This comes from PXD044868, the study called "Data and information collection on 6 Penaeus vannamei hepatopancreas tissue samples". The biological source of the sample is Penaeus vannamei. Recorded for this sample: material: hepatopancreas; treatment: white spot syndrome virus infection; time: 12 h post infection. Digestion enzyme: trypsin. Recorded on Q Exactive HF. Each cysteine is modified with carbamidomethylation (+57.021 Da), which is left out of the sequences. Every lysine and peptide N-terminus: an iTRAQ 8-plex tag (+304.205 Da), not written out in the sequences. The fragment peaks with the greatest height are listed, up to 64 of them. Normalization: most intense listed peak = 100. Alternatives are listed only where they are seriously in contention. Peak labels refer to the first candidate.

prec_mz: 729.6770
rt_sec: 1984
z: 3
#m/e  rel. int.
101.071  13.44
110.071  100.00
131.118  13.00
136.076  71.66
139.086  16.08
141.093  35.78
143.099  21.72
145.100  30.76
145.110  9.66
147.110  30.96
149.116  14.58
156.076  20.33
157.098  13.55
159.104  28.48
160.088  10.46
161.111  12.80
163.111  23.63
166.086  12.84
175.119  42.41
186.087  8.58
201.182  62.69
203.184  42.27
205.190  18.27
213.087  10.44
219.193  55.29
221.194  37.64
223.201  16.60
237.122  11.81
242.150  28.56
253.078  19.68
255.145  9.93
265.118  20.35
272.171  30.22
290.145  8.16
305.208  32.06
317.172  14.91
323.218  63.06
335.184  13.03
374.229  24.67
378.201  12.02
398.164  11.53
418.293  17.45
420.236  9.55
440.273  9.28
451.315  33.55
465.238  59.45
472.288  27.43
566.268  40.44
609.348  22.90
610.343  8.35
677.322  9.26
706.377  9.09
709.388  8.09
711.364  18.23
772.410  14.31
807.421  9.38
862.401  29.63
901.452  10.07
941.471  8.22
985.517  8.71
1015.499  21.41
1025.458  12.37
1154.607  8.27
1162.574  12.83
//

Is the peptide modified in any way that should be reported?
No reportable modification.

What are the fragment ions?
101.071 immonium Q; 110.071 immonium H; 136.076 immonium Y; 175.119 y1; 255.145 y2-NH3; 272.171 y2; 398.164 internal PDGQ; 465.238 b1; 472.288 y4; 609.348 y5; 677.322 b3; 772.410 y6; 862.401 b5; 901.452 y7; 1015.499 y8; 1025.458 b6; 1162.574 y9

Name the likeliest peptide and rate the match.
CPDGQYFNEYHTVPR
Estimated confidence: near certain, 99%
Also possible: none found

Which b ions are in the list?
b1, b3, b5 and b6.

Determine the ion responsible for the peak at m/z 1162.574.
The peak at m/z 1162.574 is assigned to y9, which represents the last 9 residues (FNEYHTVPR), charge 1+.

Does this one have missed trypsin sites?
There are none.

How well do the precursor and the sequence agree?
That is an error of -3.0 ppm, since the calculated m/z is 729.6792.